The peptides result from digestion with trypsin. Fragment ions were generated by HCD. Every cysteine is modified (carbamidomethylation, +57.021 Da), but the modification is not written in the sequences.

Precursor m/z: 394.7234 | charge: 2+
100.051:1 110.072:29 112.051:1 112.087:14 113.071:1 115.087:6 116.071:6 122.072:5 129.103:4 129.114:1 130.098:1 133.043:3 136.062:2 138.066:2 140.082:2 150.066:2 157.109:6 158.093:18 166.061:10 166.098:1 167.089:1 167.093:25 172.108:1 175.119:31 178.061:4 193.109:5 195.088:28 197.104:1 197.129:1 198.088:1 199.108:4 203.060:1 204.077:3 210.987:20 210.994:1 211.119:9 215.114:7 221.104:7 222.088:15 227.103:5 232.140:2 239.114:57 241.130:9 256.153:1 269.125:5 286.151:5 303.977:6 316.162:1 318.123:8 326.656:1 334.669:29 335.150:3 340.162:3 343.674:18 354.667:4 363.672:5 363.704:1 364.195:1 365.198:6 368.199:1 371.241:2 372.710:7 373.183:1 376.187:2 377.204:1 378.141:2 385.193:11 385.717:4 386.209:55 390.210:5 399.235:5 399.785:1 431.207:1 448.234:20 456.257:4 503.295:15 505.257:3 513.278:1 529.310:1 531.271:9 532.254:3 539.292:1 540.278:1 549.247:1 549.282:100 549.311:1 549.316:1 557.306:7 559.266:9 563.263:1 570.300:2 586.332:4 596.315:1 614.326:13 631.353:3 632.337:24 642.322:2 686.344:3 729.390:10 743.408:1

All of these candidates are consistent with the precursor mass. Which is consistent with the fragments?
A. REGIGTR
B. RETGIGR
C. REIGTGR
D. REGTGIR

C
Matched b and y ions by option: 7 for A, 7 for B, 10 for C and 5 for D.

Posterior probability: 99%
Annotated peaks:
386.209  precursor-NH3^2
175.119  y(1)
632.337  y(6)
158.093  y(1)-NH3
503.295  y(5)
112.087  R-NH3 immonium
614.326  b(6)
215.114  y(2)-NH3
557.306  b(5)
157.109  y(1)-H2O
286.151  b(2)
269.125  b(2)-NH3
390.210  y(4)
399.235  b(3)
456.257  b(4)
586.332  a(6)
385.717  precursor-H2O^2
371.241  a(3)
232.140  y(2)
596.315  b(6)-H2O
373.183  y(4)-NH3
129.114  a(1)
529.310  a(5)
540.278  b(5)-NH3
316.162  y(3)-NH3
539.292  b(5)-H2O